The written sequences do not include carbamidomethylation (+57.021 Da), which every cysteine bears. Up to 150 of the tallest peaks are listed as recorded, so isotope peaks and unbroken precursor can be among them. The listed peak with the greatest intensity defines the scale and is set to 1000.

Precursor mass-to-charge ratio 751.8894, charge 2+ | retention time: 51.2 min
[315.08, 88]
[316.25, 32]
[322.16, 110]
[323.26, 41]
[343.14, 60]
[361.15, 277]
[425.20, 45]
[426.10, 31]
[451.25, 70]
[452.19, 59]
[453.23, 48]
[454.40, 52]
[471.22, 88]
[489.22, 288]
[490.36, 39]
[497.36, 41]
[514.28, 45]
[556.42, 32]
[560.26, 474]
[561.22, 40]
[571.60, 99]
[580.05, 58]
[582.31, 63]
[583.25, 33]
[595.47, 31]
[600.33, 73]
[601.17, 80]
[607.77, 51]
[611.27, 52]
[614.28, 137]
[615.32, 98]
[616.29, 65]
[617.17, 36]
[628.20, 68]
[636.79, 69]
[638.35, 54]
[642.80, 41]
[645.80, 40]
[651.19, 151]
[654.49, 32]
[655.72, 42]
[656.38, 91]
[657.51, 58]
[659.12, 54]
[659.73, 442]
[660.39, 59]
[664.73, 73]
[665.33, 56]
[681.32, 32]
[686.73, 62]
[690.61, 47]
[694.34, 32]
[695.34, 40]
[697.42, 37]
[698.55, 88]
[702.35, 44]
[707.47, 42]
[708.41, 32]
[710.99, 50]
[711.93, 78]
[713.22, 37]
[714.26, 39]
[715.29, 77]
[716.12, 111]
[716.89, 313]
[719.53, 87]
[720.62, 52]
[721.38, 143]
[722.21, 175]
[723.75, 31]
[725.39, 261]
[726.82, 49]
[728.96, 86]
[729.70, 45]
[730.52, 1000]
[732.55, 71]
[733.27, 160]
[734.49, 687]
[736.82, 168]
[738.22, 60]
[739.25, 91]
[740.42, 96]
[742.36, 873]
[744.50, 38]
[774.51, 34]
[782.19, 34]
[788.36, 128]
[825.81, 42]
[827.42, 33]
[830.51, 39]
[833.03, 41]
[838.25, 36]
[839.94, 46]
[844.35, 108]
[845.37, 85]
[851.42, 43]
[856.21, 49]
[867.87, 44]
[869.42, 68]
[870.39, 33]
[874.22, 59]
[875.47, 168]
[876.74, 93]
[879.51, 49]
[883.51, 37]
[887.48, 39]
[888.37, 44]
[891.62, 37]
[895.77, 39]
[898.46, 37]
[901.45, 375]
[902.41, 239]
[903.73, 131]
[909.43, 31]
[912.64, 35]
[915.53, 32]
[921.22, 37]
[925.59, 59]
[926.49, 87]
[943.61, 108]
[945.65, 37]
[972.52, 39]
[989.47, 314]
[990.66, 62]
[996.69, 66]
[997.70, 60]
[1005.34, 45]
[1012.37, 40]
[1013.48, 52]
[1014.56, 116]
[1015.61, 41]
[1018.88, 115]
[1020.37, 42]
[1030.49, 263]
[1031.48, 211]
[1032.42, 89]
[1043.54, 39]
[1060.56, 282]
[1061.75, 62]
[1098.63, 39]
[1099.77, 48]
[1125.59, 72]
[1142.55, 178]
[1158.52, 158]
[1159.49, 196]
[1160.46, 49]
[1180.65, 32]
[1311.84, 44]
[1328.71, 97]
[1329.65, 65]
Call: ALSK[+43.0058]ANSEVAQWR
How sure: good
PTMs: carbamylation on K4
Molecular formula: C64H103N21O21
Explained intensity: 26%
Bond coverage: 10 of 12
Order not fixed by the main ion series: A1-L2, S3-K4
Annotation: y2-18 at 343.14, y2 at 361.15, b4-18 at 425.20, y3-18 at 471.22, y3 at 489.22, y3 isotope at 490.36, b5 at 514.28, y4 at 560.26, y4 isotope at 561.22, b6-17 at 611.27, y11^2 at 659.73, b7-18 at 697.42, b7 at 715.29, y6 at 788.36, b8-17 at 827.42, b8 at 844.35, y7 at 875.47, b9-17 at 926.49, b9 at 943.61, y8 at 989.47, y8 isotope at 990.66, b10 at 1014.56, b10 isotope at 1015.61, y9 at 1060.56, y9 isotope at 1061.75, b11-17 at 1125.59, b11 at 1142.55, b12 at 1328.71, b12 isotope at 1329.65

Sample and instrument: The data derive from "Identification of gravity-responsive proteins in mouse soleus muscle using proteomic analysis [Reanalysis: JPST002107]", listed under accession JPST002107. The analysed material came from Mus musculus. Experimental condition: strain: C57BL/6J; material: soleus muscle; treatment: hypergravity. Proteolytic enzyme: trypsin. Which instrument? LTQ Orbitrap Elite. The fragment scans are low resolution (about ±0.5 m/z).